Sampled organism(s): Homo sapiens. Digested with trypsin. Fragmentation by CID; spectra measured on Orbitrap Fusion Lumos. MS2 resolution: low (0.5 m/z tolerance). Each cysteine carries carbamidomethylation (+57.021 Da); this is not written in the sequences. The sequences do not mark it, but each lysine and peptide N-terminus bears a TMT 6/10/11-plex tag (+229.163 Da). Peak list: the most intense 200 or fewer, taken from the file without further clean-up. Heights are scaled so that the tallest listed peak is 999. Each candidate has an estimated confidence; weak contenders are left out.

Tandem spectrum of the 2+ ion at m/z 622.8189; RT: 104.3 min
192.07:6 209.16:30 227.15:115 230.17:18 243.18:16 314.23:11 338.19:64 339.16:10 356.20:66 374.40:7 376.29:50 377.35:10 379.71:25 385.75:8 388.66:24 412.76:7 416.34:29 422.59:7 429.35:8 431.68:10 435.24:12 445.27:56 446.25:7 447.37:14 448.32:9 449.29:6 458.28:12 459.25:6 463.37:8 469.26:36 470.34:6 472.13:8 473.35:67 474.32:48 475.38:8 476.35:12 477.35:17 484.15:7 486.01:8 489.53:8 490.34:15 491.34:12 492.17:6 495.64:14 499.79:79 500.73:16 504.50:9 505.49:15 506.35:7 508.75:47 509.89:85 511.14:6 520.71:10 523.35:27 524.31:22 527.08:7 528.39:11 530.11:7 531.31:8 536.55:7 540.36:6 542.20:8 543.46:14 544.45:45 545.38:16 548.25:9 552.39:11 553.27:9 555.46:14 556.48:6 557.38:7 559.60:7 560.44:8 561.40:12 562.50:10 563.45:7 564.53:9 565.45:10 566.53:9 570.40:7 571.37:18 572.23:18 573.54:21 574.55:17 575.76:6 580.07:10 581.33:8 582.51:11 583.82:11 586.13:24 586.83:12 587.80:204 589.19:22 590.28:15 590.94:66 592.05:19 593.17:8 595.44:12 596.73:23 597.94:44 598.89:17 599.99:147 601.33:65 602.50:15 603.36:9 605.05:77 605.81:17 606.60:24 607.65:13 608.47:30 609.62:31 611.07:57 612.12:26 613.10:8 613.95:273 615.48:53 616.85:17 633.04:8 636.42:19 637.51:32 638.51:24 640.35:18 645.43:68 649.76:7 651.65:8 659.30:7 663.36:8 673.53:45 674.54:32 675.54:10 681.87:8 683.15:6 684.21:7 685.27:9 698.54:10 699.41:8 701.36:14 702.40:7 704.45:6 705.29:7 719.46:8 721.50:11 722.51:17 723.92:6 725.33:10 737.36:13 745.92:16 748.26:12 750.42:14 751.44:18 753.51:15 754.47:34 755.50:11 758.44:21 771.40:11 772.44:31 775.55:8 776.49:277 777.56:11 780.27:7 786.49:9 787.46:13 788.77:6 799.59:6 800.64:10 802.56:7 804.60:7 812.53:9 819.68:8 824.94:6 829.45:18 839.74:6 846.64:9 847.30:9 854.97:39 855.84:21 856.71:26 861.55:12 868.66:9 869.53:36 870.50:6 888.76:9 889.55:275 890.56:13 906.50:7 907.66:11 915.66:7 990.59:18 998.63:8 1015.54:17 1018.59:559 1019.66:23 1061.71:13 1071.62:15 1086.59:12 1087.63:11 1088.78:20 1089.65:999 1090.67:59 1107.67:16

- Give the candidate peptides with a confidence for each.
  1. WQTMIEAH (very high)

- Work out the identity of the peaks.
  y2 = 227.15, y3 = 356.20, y4 = 469.26, b1 = 416.34, b2 = 544.45, b3 = 645.43, b4 = 776.49, b5 = 889.55, b6 = 1018.59, b7 = 1089.65, y2-H2O = 209.16, y3-H2O = 338.19, b4-H2O = 758.44, parent-H2O^2 = 613.95, y4 13C = 470.34, b2 13C = 545.38, b4 13C = 777.56, b5 13C = 890.56, b6 13C = 1019.66, b7 13C = 1090.67

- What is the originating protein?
  Small ribosomal subunit protein eS1 (RPS3A, P61247), residues 117 to 124.

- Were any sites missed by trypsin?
  There are none.